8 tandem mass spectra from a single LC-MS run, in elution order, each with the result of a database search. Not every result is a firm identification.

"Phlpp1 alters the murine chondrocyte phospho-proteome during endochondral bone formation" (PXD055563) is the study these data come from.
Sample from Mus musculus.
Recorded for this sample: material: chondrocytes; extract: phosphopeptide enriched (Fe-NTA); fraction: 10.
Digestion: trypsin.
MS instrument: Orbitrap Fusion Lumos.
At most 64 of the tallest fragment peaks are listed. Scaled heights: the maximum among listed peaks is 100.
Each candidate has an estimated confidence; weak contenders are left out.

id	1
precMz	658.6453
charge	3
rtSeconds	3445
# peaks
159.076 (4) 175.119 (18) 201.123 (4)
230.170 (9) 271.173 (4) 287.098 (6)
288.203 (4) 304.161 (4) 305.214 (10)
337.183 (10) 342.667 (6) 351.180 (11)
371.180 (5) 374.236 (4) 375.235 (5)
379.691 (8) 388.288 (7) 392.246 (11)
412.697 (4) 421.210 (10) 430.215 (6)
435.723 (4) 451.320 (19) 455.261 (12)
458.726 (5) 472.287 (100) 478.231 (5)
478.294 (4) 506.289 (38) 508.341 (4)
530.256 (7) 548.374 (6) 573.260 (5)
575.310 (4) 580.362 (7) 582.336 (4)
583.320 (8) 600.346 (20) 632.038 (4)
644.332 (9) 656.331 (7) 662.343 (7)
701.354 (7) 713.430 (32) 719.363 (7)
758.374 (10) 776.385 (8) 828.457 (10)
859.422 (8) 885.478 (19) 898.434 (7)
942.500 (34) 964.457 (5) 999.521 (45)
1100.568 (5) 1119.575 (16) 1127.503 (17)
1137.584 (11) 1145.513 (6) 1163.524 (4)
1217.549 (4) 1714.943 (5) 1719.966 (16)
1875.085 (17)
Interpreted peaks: 159.076 -> int. GT, 175.119 -> y_1, 201.123 -> int. SL, 271.173 -> y_2-NH3, 287.098 -> int. GGGD, 288.203 -> y_2, 305.214 -> whole tag, 375.235 -> y_3, 392.246 -> b_1, 455.261 -> y_4-NH3, 472.287 -> y_4, 478.294 -> a_2, 506.289 -> b_2, 575.310 -> b_3-H2O, 582.336 -> y_5-H2O, 583.320 -> y_5-NH3, 600.346 -> y_5, 662.343 -> b_4-H3PO4, 713.430 -> y_6, 719.363 -> b_5-H3PO4, 776.385 -> b_6-H3PO4, 828.457 -> y_7, 885.478 -> y_8, 942.500 -> y_9, 999.521 -> y_10, 1100.568 -> y_11, 1163.524 -> b_11-H3PO4
Top candidate: [+304.2071]-SNSS[+79.9663]GGTGGGDLQPSLR
Conf.: 50%
Alternatives: [+304.2071]-SNS[+79.9663]SGGTGGGDLQPSLR (45%)
Localization is not certain.
Neutral mass: 1972.914 Da

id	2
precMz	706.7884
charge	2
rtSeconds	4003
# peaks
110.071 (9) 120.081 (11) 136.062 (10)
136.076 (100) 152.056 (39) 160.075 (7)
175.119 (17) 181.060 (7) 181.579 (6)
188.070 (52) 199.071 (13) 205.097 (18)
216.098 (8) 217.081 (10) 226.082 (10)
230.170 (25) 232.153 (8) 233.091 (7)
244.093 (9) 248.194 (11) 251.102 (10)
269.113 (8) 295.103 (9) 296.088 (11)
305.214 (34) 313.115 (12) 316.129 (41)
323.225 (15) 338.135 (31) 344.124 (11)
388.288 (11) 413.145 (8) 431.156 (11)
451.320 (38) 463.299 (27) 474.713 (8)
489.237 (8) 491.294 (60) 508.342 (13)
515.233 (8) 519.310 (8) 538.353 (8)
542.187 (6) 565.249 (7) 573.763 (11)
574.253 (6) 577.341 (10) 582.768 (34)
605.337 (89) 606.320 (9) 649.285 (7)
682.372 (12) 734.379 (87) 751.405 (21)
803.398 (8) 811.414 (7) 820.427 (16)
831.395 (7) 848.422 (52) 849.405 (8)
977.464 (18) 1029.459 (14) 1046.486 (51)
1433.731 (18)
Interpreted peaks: 136.076 -> imm. Y, 216.098 -> int. NE-CO, 226.082 -> int. NE-H2O, 244.093 -> int. NE, 251.102 -> y_2-H2O, 269.113 -> y_2, 305.214 -> whole tag, 338.135 -> y_3-H3PO4, 463.299 -> a_1, 491.294 -> b_1, 577.341 -> a_2, 605.337 -> b_2, 734.379 -> b_3, 820.427 -> a_4, 831.395 -> b_4-NH3, 848.422 -> b_4, 977.464 -> b_5, 1046.486 -> b_6-H3PO4
Top candidate: [+304.2071]-WNENES[+79.9663]YS
Conf.: 98%
Chemical formula: C52[13C]7H83N12[15N]2O24P
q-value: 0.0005
Neutral mass: 1411.562 Da

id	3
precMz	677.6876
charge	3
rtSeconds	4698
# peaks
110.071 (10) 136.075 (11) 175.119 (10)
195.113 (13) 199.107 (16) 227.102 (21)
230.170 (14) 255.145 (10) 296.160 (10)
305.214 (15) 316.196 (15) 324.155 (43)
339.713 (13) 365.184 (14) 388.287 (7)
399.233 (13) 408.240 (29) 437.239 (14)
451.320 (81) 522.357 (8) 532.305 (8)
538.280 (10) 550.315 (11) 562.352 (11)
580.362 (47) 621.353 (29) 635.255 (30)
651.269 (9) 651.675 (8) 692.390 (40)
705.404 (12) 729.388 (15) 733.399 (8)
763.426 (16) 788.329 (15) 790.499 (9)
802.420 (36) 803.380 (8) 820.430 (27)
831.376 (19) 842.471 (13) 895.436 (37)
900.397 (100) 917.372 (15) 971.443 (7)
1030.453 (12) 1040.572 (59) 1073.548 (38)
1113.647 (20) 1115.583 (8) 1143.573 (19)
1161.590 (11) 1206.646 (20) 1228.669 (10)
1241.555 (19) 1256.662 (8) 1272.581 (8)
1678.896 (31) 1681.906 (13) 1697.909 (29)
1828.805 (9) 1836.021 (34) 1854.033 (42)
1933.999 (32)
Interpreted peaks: 305.214 -> whole tag, 324.155 -> int. PPE, 437.239 -> int. PPEL, 451.320 -> y_1, 562.352 -> y_2-H2O, 580.362 -> y_2, 635.255 -> b_5, 733.399 -> b_7-H3PO4, 790.499 -> y_4, 803.380 -> a_7, 820.430 -> b_8-H3PO4, 831.376 -> b_7, 900.397 -> b_8-H2O, 1113.647 -> y_7, 1143.573 -> b_11-H3PO4, 1241.555 -> b_11, 1256.662 -> b_12-H3PO4
Top candidate: [+42.0106]-AS[+79.9663]PRTPVSPPELPEK[+304.2071]
Conf.: 65%
Alternatives: [+42.0106]-ASPRT[+79.9663]PVSPPELPEK[+304.2071] (35%)
Localization is not certain.
Neutral mass: 2030.041 Da

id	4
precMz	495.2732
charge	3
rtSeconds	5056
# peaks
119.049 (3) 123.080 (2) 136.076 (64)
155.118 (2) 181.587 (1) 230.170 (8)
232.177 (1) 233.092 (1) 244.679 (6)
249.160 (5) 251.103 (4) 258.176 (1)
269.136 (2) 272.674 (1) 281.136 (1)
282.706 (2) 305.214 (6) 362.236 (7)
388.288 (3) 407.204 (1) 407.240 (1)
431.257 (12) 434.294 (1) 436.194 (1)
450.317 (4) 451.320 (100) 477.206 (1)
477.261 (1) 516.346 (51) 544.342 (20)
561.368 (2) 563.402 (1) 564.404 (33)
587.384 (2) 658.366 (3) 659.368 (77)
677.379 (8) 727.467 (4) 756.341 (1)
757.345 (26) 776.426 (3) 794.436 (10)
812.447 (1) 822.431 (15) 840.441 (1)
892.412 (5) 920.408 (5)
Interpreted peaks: 136.076 -> imm. Y, 282.706 -> y_2++, 305.214 -> whole tag, 362.236 -> b_1, 431.257 -> b_2-H3PO4, 434.294 -> y_1-NH3, 451.320 -> y_1, 544.342 -> b_3-H3PO4, 564.404 -> y_2, 659.368 -> b_4-H3PO4, 727.467 -> y_3, 757.345 -> b_4, 822.431 -> b_5-H3PO4, 892.412 -> a_5, 920.408 -> b_5
Top candidate: [+304.2071]-GS[+79.9663]LDYLK[+304.2071]
Conf.: 99%
Chemical formula: C52[13C]14H109N10[15N]4O21P
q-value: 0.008
Neutral mass: 1482.798 Da

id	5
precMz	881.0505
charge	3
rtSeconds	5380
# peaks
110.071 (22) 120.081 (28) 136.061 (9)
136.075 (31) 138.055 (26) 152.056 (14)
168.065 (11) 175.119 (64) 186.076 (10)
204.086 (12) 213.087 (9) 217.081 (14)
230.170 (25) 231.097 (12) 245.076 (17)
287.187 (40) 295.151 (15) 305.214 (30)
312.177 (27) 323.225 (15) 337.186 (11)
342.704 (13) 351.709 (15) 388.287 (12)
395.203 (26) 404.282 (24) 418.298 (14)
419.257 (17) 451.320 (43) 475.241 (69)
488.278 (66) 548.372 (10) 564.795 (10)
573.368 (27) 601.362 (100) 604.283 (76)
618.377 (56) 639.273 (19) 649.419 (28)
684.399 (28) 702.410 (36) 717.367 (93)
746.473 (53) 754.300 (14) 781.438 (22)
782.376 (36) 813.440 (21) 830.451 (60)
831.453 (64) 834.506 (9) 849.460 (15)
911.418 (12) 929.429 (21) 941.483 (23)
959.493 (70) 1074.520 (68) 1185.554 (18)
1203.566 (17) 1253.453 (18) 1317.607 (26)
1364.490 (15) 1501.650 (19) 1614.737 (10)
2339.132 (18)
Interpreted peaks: 110.071 -> imm. H, 136.075 -> imm. Y, 175.119 -> y_1, 213.087 -> int. TE-H2O, 217.081 -> int. ED-CO, 231.097 -> int. TE, 245.076 -> int. ED, 295.151 -> y_2-NH3, 305.214 -> whole tag, 312.177 -> y_2, 419.257 -> b_1, 475.241 -> y_3, 488.278 -> b_2-H3PO4, 601.362 -> b_3-H3PO4, 604.283 -> y_4, 702.410 -> b_4-H3PO4, 717.367 -> y_5, 782.376 -> b_4-H2O, 830.451 -> y_6, 831.453 -> b_5-H3PO4, 911.418 -> b_5-H2O, 929.429 -> b_5, 941.483 -> y_7-H2O, 959.493 -> y_7, 1074.520 -> y_8, 1185.554 -> y_9-H2O, 1203.566 -> y_9, 1317.607 -> y_10, 1501.650 -> y_12-H3PO4, 1614.737 -> y_13-H3PO4
Top candidate: [+304.2071]-NS[+79.9663]ITEIS[+79.9663]DNEDELLEYHR
Conf.: 99%
Chemical formula: C99[13C]7H168N26[15N]2O46P2
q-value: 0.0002
Neutral mass: 2640.130 Da

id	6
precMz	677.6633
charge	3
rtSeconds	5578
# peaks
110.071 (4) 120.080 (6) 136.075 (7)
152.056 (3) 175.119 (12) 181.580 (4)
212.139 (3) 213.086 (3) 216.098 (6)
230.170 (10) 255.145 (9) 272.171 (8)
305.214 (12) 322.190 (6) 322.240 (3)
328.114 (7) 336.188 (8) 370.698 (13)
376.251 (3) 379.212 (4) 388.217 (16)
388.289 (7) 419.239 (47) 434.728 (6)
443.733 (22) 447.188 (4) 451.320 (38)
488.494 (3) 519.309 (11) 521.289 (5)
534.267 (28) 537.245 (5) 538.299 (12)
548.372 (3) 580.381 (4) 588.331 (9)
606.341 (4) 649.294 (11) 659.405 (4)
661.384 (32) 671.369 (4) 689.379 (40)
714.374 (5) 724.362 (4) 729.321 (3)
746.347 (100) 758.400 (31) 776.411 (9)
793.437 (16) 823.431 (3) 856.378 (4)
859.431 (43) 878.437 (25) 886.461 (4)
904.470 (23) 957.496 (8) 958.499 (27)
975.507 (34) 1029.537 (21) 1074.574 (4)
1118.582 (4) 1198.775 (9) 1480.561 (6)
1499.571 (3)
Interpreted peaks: 120.080 -> imm. F, 175.119 -> y_1, 213.086 -> int. PD, 216.098 -> int. SQ, 255.145 -> y_2-NH3, 272.171 -> y_2, 305.214 -> whole tag, 328.114 -> int. PDD, 419.239 -> y_3, 519.309 -> b_2, 534.267 -> y_4, 588.331 -> b_3-H2O, 606.341 -> b_3, 649.294 -> y_5, 689.379 -> b_4-H3PO4, 729.321 -> y_6-NH3, 746.347 -> y_6, 776.411 -> b_5-H3PO4, 856.378 -> b_5-H2O, 859.431 -> y_7, 904.470 -> b_6-H3PO4, 958.499 -> y_8, 975.507 -> b_7-H3PO4, 1029.537 -> y_9, 1074.574 -> b_8-H3PO4
Top candidate: [+304.2071]-DVST[+79.9663]SQAVLPDDFPR
Conf.: 50%
Alternatives: [+304.2071]-DVSTS[+79.9663]QAVLPDDFPR (35%); [+304.2071]-DVS[+79.9663]TSQAVLPDDFPR (10%)
Localization is not certain.
Neutral mass: 2029.968 Da

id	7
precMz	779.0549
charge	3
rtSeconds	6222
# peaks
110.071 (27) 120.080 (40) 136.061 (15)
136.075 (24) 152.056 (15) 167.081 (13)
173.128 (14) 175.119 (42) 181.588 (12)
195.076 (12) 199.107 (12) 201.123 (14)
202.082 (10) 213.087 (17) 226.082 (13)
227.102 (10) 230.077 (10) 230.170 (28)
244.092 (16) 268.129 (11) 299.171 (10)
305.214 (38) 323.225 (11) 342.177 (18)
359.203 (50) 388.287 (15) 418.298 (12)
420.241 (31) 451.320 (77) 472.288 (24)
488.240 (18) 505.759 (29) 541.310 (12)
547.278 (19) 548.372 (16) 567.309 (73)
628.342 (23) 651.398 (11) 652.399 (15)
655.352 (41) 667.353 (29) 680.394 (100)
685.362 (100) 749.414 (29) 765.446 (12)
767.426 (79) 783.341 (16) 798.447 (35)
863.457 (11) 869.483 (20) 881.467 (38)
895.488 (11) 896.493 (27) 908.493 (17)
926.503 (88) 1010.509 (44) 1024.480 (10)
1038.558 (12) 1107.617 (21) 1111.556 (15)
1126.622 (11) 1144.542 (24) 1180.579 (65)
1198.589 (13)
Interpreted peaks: 120.080 -> imm. F, 173.128 -> int. LS-CO, 175.119 -> y_1, 201.123 -> int. LS, 202.082 -> int. SN, 226.082 -> int. NE-H2O, 244.092 -> int. NE, 299.171 -> int. GAIG, 305.214 -> whole tag, 342.177 -> y_3-NH3, 359.203 -> y_3, 420.241 -> b_1, 472.288 -> y_4, 541.310 -> y_5-H3PO4, 567.309 -> b_2, 628.342 -> y_6-H3PO4, 652.399 -> a_3, 680.394 -> b_3, 685.362 -> y_7-H3PO4, 749.414 -> b_4-H2O, 767.426 -> b_4, 783.341 -> y_7, 798.447 -> y_8-H3PO4, 863.457 -> b_5-H2O, 869.483 -> y_9-H3PO4, 881.467 -> b_5, 926.503 -> y_10-H3PO4, 1010.509 -> b_6, 1024.480 -> y_10, 1111.556 -> b_7, 1126.622 -> y_12-H3PO4, 1180.579 -> b_8-H2O, 1198.589 -> b_8
Top candidate: [+304.2071]-DFLSNETSLGAIGSS[+79.9663]LPSR
Conf.: 90%
Alternatives: [+304.2071]-DFLSNETSLGAIGS[+79.9663]SLPSR (10%)
Localization is not certain.
Chemical formula: C91[13C]7H161N24[15N]2O37P
Neutral mass: 2334.143 Da

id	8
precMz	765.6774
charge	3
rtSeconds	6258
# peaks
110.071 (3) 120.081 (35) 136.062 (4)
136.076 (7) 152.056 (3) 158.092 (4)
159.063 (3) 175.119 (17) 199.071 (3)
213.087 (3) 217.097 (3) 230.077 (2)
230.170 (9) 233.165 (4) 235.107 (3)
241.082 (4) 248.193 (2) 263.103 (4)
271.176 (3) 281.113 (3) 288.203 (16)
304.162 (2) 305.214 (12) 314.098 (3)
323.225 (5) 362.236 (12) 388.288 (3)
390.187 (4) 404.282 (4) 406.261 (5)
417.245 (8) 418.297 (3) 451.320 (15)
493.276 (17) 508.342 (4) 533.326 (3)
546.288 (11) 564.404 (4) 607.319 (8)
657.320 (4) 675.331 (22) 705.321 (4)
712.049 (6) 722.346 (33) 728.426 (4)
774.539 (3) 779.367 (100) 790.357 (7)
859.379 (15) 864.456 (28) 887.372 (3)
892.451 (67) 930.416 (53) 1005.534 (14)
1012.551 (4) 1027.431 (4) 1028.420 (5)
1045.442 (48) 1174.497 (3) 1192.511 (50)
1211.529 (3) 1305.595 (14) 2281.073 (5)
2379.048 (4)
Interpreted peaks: 120.081 -> imm. F, 158.092 -> y_1-NH3, 175.119 -> y_1, 230.077 -> int. ND, 235.107 -> int. FD-CO, 263.103 -> int. FD, 271.176 -> y_2-NH3, 288.203 -> y_2, 305.214 -> whole tag, 362.236 -> b_1, 417.245 -> y_3, 493.276 -> b_2, 546.288 -> y_4, 607.319 -> b_3, 657.320 -> y_5-H2O, 675.331 -> y_5, 705.321 -> b_4-NH3, 722.346 -> b_4, 779.367 -> b_5, 790.357 -> y_6, 859.379 -> y_7-H3PO4, 864.456 -> a_6, 892.451 -> b_6, 930.416 -> y_8-H3PO4, 1005.534 -> b_7, 1045.442 -> y_9-H3PO4, 1192.511 -> y_10-H3PO4, 1305.595 -> y_11-H3PO4
Top candidate: [+304.2071]-GMNDGLLFDAS[+79.9663]DEEELR
Conf.: 99%
Chemical formula: C87[13C]7H149N22[15N]2O38PS
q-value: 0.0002
Neutral mass: 2294.010 Da